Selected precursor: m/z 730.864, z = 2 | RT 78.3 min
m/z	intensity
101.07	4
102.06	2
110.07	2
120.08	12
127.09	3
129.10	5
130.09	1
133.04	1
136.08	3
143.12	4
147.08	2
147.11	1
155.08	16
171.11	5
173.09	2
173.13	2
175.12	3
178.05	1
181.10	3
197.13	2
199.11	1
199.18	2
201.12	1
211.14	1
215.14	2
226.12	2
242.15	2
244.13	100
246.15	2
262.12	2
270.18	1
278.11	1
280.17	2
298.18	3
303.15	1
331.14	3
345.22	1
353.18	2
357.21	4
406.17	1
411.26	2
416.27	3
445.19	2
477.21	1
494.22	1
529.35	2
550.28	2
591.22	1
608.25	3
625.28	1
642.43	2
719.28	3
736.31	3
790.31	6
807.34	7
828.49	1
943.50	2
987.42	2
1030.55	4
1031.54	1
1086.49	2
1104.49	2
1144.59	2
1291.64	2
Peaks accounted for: y2 = 147.08 | y3 = 244.13 | y4 = 357.21 | b3 = 331.14 | b4 = 445.19 | b5 = 608.25 | b6 = 736.31 | b7 = 807.34 | y3-H2O = 226.12 | b5-NH3 = 591.22 | b6-NH3 = 719.28 | b7-NH3 = 790.31 | a1 = 133.04 | a3 = 303.15 | internal PG-CO = 127.09 | internal GI-CO = 143.12 | internal PG = 155.08 | internal GI = 171.11 | internal TV-CO = 173.13 | internal PT-H2O = 181.10 | internal PT = 199.11 | internal TV = 201.12 | internal IP = 211.14 | internal NY = 278.11 | internal PTV-H2O = 280.17 | internal PTV = 298.18 | internal NYQ = 406.17 | internal PTVI = 411.26 | internal NYQA = 477.21 | immonium Q = 101.07 | immonium Y = 136.08
Rank 1: C[Carbamidomethyl]GINYQAPTVIPGA
Match confidence: 0.99
Mods: carbamidomethylation on C1
Elemental formula: C64H101N17O20S
Calculated mass: 1459.7129 Da
Protein: Tubulin alpha chain (AXG93_2953s1050, A0A176WM50)
Location: 344-357
Organism: Marchantia polymorpha
Precursor neutral mass: 1459.713 Da
Order taken from the database: C1-I3, P8-V10, G13-A14

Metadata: Source species: Marchantia polymorpha. Proteins were digested with trypsin. These are HCD spectra acquired on Q Exactive.